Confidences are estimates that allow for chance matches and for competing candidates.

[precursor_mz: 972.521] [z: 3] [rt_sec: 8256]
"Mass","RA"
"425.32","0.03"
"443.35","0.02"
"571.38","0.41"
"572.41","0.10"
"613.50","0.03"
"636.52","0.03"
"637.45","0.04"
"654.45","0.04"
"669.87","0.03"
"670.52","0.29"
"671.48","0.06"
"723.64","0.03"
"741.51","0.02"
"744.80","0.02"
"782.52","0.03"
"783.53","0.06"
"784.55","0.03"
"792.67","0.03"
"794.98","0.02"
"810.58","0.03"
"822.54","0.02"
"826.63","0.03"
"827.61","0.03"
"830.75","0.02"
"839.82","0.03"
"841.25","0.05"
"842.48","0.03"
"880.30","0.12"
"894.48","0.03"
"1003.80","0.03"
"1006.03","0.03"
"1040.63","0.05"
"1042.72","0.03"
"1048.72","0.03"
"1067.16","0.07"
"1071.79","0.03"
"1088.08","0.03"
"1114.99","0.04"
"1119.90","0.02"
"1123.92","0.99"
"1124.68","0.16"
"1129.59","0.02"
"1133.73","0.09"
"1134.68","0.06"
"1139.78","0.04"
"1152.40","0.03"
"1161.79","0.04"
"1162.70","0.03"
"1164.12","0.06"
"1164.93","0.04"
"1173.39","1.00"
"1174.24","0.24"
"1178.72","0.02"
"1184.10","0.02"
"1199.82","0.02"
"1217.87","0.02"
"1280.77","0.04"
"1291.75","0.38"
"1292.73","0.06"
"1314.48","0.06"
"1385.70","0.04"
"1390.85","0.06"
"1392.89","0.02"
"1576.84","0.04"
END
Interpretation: LSLEGIGATLSSQDGFTVVEQLVPGGAAAK
Estimated confidence: probable
Other candidates: none found
Mods: none
Chemical formula: C128H211N33O44
Monoisotopic mass: 2914.5288 Da
Explained intensity: 60%
Backbone bonds with an ion: 10 of 29
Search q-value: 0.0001
Order not shown by the fragments: L1-E4, G5-I6, G7-A8, T9-S11, Q13-F16, T17-V18, E20-Q21, L22-V23, P24-K30
Peak assignments: 425.32 b4-H2O, 443.35 b4, 571.38 y7, 572.41 y7 isotope, 613.50 b6, 670.52 y8 or b7, 741.51 b8, 783.53 y9, 784.55 y9 isotope, 880.30 b18-H2O++, 1040.63 y11, 1042.72 b11, 1067.16 b21++, 1088.08 y22++, 1123.92 y23++ or b22++, 1129.59 b12, 1139.78 y12, 1173.39 b23++, 1576.84 b16

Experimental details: Conditions of this sample: organism: Bdellovibrio bacteriovorus; material: cells; extract: sucrose gradient top fraction (soluble cytosolic proteins); method: LTQ Orbitrap Velos, CID, 120 min stepped gradient. Proteolysis was carried out with trypsin. The method of fragmentation was CID. Fragment masses are of low resolution, good to about 0.5 m/z.